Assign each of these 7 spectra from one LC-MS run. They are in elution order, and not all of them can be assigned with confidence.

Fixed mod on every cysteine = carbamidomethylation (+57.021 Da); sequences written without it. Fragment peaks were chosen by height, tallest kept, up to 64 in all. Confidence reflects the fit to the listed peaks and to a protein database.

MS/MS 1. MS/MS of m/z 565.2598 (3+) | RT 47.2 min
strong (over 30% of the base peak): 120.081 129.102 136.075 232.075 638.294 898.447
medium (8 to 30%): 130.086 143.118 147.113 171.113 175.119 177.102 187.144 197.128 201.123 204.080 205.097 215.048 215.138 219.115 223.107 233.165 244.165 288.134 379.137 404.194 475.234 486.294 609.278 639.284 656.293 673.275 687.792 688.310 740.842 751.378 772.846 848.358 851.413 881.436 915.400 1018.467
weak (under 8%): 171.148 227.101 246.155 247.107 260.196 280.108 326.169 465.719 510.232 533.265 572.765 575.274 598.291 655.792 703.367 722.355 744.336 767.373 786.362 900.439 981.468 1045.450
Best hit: FGIDDVDYKESM(+15.99)TR picked at isotope +2, probability 99%
Formula: C72H110N18O27S | Theoretical neutral mass: 1690.7509 Da | Explained intensity: 34% | Bond coverage: 10 of 13 | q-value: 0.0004
Peaks accounted for: y1 175.119 | y4 510.232 | y5 639.284 | y6 767.373 | y7++ 465.719 | y8 1045.450 | y9++ 572.765 | y11++ 687.792 | y12++ 744.336 | y13++ 772.846 | b2 205.097 | y4-NH3++ 247.107 | y5-CH4SO 575.274 | y6-CH4SO 703.367 | y11-CH4SO++ 655.792 | y13-CH4SO++ 740.842 | a2 177.102 | F immonium 120.081 | Y immonium 136.075 | y11-CH4SO++ isotope 656.293

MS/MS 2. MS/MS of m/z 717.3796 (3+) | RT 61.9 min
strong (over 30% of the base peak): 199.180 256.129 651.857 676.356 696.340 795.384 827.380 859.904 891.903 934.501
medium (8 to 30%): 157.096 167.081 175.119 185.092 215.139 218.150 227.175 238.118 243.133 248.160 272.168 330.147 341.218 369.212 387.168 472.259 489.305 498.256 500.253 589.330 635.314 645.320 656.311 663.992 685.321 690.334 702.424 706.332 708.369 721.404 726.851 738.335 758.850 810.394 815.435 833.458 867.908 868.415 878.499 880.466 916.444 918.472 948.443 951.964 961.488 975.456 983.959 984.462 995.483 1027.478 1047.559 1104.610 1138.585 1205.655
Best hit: ILYEGQSEYQHVLVLQTK picked at isotope +2, probability 30% / SGKPDELLHHYGIDAVSIAK, probability 5%
Another sequence also explains some of the peaks.
Peaks accounted for (best match): y2 248.160 | y4 489.305 | y14++ 815.435 | y16++ 961.488 | b2 227.175 | a2 199.180

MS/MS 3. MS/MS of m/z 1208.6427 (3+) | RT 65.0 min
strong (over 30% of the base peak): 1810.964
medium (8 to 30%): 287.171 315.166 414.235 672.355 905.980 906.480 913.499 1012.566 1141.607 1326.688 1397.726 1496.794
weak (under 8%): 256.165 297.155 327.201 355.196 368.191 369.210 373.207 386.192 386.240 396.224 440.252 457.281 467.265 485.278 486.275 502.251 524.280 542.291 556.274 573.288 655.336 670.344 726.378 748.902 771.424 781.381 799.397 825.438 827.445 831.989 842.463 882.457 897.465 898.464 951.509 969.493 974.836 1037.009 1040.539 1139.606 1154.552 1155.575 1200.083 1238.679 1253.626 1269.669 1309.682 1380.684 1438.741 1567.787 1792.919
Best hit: AKDVTNTAPNANPTQSVIRLQSLLVGCQALPSEK picked at isotope +3, probability 50%
Peaks accounted for: y28++ 1496.794 | b3 315.166 | b4 414.235 | b9 898.464 | b3-H2O 297.155 | b4-H2O 396.224 | a4 386.240 | p++ 1810.964

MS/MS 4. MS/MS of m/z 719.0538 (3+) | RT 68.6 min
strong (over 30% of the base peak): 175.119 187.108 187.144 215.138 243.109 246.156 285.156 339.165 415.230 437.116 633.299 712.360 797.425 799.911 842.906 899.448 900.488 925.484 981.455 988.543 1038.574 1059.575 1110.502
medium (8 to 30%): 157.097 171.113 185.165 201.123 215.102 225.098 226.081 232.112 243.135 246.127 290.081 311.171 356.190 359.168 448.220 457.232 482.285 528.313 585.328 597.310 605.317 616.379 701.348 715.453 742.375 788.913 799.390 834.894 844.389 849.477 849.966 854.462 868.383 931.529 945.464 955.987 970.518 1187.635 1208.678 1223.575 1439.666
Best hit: GVQYLQEQGLLGATVDHVAR picked at isotope +1, probability 95%
Formula: C94H152N28O30 | Theoretical neutral mass: 2153.1229 Da | Explained intensity: 23% | Bond coverage: 11 of 19 | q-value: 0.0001
Peaks accounted for: y1 175.119 | y2 246.156 | y4 482.285 | y5 597.310 | y7 797.425 | y9 925.484 | y10 1038.574 | y12 1208.678 | b2 157.097 | b3 285.156 | b4 448.220 | y15-NH3++ 788.913

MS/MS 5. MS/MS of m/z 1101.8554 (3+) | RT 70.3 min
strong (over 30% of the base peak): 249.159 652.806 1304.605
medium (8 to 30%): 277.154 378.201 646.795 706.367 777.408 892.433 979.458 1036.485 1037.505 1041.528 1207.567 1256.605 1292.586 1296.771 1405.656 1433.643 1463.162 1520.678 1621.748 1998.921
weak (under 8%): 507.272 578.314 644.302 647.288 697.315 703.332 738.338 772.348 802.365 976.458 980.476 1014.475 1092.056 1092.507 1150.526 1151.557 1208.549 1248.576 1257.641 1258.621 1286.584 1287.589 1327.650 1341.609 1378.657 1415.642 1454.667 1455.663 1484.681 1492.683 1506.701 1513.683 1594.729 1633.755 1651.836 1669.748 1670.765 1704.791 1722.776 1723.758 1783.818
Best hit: YITPFANGDRVGCFALSEPGNGSDAGAASTTAK picked at isotope +1, probability 98%
Formula: C141H216N40O50S | Theoretical neutral mass: 3301.5310 Da | Explained intensity: 71% | Bond coverage: 18 of 32 | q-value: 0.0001
Peaks accounted for: y5 507.272 | y6 578.314 | y8 706.367 | y9 777.408 | y10 892.433 | y12 1036.485 | y13 1150.526 | y14 1207.567 | y15 1304.605 | y15++ 652.806 | y16 1433.643 | y17 1520.678 | y18 1633.755 | y19 1704.791 | y26++ 1248.576 | y30++ 1463.162 | y31++ 1513.683 | b2 277.154 | b3 378.201 | b9 979.458 | b15 1669.748 | b18 1998.921 | b30++ 1492.683 | y15-H2O 1286.584 | y15-NH3 1287.589 | y15-NH3++ 644.302 | y16-H2O 1415.642 | y29-H2O++ 1405.656 | y30-NH3++ 1454.667 | a2 249.159 | b15 isotope 1670.765

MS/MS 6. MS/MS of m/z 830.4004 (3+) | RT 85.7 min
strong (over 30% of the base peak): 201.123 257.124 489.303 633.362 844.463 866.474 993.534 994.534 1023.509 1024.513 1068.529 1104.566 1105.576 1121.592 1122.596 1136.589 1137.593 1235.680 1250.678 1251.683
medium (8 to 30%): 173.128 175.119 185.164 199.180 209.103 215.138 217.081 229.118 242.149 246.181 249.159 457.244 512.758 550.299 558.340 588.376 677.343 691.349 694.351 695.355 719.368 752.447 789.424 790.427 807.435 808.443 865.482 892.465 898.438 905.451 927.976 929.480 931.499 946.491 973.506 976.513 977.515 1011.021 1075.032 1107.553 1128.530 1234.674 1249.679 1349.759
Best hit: EALLAWVEEPMDMEGTQAAIQR picked at isotope +1, probability 60%
Peaks accounted for: y1 175.119 | y5 558.340 | y8 844.463 | y9 973.506 | b9-H2O 1023.509 | b9-H2O isotope 1024.513

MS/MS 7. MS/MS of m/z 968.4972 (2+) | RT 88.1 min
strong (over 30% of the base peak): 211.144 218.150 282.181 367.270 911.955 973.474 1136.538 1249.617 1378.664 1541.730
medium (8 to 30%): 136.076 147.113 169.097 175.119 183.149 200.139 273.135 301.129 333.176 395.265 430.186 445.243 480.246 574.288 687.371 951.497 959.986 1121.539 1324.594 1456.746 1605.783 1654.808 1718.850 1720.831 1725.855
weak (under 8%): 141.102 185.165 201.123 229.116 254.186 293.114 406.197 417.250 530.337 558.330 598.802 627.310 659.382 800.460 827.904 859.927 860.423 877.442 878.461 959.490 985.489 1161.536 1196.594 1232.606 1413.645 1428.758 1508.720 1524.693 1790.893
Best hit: unassigned

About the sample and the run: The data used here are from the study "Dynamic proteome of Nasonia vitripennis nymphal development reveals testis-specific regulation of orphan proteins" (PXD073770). The material is from Nasonia vitripennis. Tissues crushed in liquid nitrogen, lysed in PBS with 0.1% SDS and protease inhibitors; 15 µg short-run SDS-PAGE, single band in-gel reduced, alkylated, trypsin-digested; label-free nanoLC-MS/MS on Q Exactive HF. Peptides were generated by digestion with trypsin. Data were collected on Q Exactive HF.